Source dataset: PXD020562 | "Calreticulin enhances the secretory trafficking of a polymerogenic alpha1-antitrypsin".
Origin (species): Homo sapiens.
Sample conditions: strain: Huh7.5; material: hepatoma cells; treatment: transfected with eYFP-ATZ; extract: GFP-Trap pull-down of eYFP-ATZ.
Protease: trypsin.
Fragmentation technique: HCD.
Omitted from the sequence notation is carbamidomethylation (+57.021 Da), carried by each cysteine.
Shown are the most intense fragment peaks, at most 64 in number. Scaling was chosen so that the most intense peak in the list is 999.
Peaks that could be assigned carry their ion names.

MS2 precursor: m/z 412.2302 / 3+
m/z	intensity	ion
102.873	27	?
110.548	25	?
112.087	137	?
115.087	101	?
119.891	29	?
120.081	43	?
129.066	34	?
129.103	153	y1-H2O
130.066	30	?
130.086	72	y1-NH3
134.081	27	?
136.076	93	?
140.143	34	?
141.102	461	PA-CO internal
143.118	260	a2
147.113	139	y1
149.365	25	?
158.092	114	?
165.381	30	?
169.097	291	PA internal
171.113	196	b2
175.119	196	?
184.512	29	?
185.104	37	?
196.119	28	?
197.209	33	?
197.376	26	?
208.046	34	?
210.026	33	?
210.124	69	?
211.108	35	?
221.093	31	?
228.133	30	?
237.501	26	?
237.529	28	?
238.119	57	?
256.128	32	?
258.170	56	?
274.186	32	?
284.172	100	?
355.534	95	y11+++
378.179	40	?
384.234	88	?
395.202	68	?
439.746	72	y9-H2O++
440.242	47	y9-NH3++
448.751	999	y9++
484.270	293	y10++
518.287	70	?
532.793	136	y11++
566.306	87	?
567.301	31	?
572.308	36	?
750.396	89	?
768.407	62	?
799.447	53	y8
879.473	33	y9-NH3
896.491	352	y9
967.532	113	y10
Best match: GLPAPGPSPADKK - 90%
Mods: none
Calculated monoisotopic mass: 1233.6717 Da
Error: -2.4 ppm
Explained intensity: 63%
Cleavages seen: 5 of 12
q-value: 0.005
Source protein: Actin nucleation-promoting factor WAS (WAS, P42768)
Residues: 214-226